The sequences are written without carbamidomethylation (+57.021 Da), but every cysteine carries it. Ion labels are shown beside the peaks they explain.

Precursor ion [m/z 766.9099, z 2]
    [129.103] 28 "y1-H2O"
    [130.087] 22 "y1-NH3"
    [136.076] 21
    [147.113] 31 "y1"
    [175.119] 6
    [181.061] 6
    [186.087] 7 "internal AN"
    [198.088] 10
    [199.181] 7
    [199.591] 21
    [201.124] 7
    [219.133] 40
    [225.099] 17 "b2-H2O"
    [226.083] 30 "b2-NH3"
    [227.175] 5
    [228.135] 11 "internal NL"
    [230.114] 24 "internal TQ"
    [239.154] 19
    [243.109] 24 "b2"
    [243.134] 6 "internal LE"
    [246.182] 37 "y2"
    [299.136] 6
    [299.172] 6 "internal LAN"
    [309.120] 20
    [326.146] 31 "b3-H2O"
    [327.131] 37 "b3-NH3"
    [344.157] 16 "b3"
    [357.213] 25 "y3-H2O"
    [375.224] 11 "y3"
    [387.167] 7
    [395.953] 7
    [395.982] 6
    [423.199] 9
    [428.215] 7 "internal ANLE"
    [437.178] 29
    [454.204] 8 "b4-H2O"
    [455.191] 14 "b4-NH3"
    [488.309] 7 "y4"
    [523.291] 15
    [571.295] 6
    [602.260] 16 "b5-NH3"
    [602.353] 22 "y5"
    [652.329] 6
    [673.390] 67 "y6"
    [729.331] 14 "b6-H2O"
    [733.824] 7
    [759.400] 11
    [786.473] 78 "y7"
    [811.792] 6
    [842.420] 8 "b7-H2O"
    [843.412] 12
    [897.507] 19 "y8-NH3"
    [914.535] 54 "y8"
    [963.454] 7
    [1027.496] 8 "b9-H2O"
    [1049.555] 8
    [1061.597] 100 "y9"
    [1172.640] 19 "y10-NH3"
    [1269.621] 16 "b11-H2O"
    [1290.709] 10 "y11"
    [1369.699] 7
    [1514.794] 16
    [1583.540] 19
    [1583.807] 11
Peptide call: QNTQFQLANLEVK
How sure: almost certain
Elemental formula: C67H109N19O22; Calculated mass: 1531.7995 Da; Mass error: +3.8 ppm; Explained intensity: 70%; Bond coverage: 11 of 12; Precursor neutral mass: 1531.805 Da; Cleavage: one end was not made by the enzyme

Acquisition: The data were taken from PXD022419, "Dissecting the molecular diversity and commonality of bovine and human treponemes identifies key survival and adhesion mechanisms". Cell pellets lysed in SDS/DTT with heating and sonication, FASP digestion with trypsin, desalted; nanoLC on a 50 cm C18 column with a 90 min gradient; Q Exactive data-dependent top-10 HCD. Sample conditions: organism: Treponema phagedenis; material: cell pellet. The digesting enzyme was trypsin. Recorded on Q Exactive.